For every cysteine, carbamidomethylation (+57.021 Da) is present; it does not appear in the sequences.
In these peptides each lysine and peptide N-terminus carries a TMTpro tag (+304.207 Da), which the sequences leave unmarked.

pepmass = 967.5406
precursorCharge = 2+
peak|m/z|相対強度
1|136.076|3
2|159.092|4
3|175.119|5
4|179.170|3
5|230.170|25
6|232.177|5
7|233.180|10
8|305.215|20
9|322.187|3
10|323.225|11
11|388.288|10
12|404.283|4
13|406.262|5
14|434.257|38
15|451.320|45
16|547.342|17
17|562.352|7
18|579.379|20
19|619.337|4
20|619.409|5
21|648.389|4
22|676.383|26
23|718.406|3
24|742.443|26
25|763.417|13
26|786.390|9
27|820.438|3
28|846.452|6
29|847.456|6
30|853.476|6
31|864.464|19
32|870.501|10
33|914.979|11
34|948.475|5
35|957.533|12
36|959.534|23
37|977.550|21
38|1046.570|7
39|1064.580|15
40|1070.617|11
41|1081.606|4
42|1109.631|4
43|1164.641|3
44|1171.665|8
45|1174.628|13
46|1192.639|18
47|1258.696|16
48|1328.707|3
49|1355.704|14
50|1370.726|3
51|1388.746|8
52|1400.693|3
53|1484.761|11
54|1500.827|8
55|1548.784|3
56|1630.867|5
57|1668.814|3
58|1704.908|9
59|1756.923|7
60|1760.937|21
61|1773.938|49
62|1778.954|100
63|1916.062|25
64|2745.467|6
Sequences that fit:
1) ELESTLSQYQK (99%)
Modifications: only the fixed ones | Elemental formula: C73[13C]14H142N16[15N]4O28 | Calculated monoisotopic mass: 1933.0654 Da | Cleavages seen: 10 of 10 | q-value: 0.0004 | From protein: Myomesin-1-like (LOC103061972, A0A9F2QWU4) | Protein's organism: Python bivittatus | Residues whose order the peaks leave open: none
Matched peaks: 451.320 is y1, 434.257 is b1, 742.443 is y3, 676.383 is b3, 959.534 is b6-H2O, 977.550 is b6, 579.379 is y2, 305.215 is whole tag, 864.464 is b5, 1192.639 is b8, 547.342 is b2, 1258.696 is y8, 1064.580 is b7, 1355.704 is b9, 763.417 is b4, 1174.628 is b8-H2O, 957.533 is y5, 1070.617 is y6, 870.501 is y4, 1171.665 is y7, 1500.827 is y10, 1046.570 is b7-H2O, 562.352 is y2-NH3, 846.452 is b5-H2O, 853.476 is y4-NH3, 406.262 is a1, 648.389 is a3, 1164.641 is a8, 136.076 is immonium Y

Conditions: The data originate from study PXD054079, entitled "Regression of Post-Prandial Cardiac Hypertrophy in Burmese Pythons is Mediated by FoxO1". Material from Python bivittatus was analysed. Experimental condition: material: heart ventricle tissue; mixed: pooled feeding timepoints (TMT multiplex). Proteins were digested with trypsin. The mass spectrometer used for acquisition was Q Exactive HF-X. Fragments with a clear isotope pattern were recalculated as singly charged ions.